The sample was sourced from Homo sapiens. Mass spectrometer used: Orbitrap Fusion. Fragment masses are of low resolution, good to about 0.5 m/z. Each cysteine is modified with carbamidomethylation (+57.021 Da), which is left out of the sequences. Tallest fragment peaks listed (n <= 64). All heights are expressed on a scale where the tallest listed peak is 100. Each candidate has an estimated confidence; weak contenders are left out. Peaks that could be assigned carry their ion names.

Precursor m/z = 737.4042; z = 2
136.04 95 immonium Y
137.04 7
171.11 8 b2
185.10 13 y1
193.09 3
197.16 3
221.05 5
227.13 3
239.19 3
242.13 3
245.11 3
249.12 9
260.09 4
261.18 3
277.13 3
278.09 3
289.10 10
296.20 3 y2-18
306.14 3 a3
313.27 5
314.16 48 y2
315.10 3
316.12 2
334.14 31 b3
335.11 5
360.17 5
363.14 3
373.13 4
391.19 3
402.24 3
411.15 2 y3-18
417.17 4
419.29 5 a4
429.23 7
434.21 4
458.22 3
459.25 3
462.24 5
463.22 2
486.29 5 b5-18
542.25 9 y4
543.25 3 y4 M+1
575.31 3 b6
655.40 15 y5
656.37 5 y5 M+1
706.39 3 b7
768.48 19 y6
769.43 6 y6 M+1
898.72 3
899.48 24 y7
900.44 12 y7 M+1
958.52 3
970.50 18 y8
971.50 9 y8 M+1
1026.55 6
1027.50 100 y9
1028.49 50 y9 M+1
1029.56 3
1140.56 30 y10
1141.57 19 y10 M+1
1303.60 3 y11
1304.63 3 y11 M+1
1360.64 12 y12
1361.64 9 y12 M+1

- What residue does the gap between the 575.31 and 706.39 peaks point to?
  They sit 131.08 apart, and that matches methionine (M) (residue mass 131.04).

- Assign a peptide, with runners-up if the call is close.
  IGYLGAMLLLDER(+10), 0.99